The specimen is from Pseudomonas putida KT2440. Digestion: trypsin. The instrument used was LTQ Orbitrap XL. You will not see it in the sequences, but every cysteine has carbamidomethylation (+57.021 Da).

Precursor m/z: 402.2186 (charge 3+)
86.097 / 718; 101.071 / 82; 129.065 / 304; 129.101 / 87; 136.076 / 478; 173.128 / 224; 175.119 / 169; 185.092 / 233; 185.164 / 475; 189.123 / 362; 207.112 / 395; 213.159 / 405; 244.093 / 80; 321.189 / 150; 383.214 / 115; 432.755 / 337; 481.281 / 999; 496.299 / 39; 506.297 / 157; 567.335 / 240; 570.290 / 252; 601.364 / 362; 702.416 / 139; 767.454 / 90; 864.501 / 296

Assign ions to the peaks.
86.097 -> immonium L/I, 101.071 -> a2+, 129.065 -> b2+, 175.119 -> y1+, 185.092 -> PS internal, 244.093 -> b3+, 321.189 -> y9+++, 383.214 -> y3+, 432.755 -> y8++, 481.281 -> y9++, 496.299 -> y4+, 567.335 -> y5+, 767.454 -> y7+, 864.501 -> y8+

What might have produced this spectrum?
1. AGDPPSIALAHR, 0.99